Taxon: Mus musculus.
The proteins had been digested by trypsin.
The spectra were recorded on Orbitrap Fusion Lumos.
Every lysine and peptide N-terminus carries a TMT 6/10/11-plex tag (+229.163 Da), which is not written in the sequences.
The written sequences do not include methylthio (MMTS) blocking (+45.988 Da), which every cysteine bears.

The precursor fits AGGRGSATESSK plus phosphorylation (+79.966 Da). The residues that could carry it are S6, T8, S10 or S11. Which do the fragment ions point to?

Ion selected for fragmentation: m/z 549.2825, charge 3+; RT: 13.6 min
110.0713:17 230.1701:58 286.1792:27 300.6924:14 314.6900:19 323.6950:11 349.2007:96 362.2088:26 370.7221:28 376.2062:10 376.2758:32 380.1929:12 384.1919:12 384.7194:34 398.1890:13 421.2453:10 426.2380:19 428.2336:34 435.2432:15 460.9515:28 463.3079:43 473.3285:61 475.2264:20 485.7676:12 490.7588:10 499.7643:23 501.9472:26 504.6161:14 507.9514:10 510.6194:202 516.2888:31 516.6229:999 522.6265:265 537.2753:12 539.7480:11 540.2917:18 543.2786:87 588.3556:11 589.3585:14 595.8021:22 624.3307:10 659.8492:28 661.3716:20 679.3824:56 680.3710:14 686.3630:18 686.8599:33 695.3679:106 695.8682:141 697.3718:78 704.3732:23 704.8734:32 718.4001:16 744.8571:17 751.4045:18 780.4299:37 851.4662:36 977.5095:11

Ion(s) y6++ at 426.2380, y5+ at 780.4299 and y6+ at 851.4662: match for S6, no match for T8. S6 accounts for y4+ at 679.3824, y5+ at 780.4299 and y6+ at 851.4662, which S10 cannot do. The ion evidence from y2+ at 463.3079, y4+ at 679.3824 and y5+ at 780.4299 matches a modified S6 and not a modification on S11. Site: S6. Peptide: AGGRGS(ph)ATESSK.

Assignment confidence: secure
Identified fragments: y1+ 376.2758, y2+ 463.3079, y4+ 679.3824, y5+ 780.4299, y6+ 851.4662, y6++ 426.2380, b4++ 286.1792, b5++ 314.6900, b6++ 398.1890, y4-H2O+ 661.3716, y8-H3PO4+ 977.5095, y11-H3PO4++ 624.3307, b6-H3PO4++ 349.2007, b7-H3PO4++ 384.7194, b8-H3PO4++ 435.2432, b8-H2O++ 475.2264, b9-H3PO4++ 499.7643, b9-H2O++ 539.7480, prec-H3PO4+++ 516.6229, prec-H2O+++ 543.2786, tag ion 230.1701